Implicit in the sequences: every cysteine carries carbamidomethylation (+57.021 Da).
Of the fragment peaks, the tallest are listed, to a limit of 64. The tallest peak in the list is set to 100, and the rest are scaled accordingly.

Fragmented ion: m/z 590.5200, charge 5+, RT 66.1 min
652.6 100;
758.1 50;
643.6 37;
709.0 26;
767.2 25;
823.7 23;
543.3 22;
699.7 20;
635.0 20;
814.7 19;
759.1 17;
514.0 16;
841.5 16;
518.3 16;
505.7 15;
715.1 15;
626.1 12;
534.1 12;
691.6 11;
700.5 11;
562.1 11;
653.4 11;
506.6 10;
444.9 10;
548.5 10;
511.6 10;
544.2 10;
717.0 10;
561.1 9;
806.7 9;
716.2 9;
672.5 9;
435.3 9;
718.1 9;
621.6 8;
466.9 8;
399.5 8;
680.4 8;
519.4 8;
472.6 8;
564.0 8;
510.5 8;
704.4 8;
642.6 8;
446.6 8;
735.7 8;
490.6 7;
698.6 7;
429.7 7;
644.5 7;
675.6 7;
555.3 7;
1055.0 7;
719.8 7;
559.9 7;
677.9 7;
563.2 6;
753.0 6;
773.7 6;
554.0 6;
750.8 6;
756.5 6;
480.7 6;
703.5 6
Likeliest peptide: VPGPKDPAELTYYTLYNGKPLLGTAAAK
Probability: 0.90
Modifications: none
Formula: C137H214N32O40
Intensity explained: 36%
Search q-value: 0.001
Order not shown by the fragments: V1-P7, A8-Y12, Y13-T14, Y16-N17, G18-K19, P20-L22, G23-K28
Assignments:
- 514.0: y11 2+
- 518.3: y6
- 635.0: b12 2+
- 652.6: y13 2+
- 691.6: b7
- 709.0: y14 2+
- 758.1: b14-H2O 2+
- 767.2: b14 2+
- 823.7: b15 2+
- 841.5: y9

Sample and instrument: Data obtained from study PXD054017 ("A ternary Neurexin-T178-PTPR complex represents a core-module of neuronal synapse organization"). Species listed for the study: Mus musculus and Rattus norvegicus. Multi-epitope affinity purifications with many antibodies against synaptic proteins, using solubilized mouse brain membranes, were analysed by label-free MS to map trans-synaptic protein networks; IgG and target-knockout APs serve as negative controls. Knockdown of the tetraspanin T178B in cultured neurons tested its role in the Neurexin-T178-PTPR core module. The sample: material: brain membrane fraction; treatment: affinity purification with anti-NRX1A; method: Orbitrap Elite, CID top10. Enzyme used for proteolysis: trypsin. Tandem mass spectra were obtained by CID. Fragment m/z values are accurate only to about 0.5.